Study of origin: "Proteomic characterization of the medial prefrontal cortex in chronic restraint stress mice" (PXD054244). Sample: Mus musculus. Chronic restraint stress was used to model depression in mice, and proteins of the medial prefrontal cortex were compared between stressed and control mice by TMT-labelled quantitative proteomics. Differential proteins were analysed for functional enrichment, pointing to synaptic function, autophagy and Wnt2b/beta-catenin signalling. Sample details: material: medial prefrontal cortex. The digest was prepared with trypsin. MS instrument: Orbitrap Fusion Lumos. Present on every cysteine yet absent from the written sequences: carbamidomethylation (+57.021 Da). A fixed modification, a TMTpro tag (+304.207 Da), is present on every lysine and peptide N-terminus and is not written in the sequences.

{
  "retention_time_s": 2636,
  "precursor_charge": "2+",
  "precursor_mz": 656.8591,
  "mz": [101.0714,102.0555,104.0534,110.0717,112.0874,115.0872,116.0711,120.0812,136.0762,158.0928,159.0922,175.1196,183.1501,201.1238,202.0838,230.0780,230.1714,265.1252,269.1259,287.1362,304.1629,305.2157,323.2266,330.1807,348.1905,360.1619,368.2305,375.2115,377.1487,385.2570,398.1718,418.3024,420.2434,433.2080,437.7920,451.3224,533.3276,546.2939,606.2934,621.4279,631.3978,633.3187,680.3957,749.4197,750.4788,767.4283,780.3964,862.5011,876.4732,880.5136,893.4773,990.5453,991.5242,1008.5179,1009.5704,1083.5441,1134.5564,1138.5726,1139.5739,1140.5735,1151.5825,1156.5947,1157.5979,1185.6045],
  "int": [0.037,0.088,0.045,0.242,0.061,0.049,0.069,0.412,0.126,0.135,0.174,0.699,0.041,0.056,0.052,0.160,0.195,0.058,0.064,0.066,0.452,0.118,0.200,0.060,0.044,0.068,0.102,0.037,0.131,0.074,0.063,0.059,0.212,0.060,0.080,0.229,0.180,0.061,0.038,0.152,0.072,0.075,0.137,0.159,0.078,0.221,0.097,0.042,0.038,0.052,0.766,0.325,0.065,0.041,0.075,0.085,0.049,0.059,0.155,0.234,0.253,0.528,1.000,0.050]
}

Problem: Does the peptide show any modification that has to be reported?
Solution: Modifications to report: none.

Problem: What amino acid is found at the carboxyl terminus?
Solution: R (arginine).

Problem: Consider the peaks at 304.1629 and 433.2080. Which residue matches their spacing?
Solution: The spacing comes out at 129.0451. That corresponds to glutamate (E), residue mass 129.0426.

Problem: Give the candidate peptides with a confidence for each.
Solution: DIFSLEER, probability 99%

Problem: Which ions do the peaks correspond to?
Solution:
102.0555: E immonium
112.0874: R-NH3 immonium
120.0812: F immonium
158.0928: y1-NH3
175.1196: y1
201.1238: int SL
287.1362: y2-NH3
304.1629: y2
305.2157: whole tag
330.1807: int IFS-H2O
348.1905: int IFS
420.2434: b1
433.2080: y3
533.3276: b2
546.2939: y4
633.3187: y5
680.3957: b3
749.4197: b4-H2O
767.4283: b4
780.3964: y6
862.5011: b5-H2O
880.5136: b5
893.4773: y7

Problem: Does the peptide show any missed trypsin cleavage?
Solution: No site was missed.

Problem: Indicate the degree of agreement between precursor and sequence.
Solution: Computed m/z 656.8570, giving +3.1 ppm error.

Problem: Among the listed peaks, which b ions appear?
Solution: b1, b2, b3, b4 and b5.

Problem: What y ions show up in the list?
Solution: y1, y2, y3, y4, y5, y6 and y7.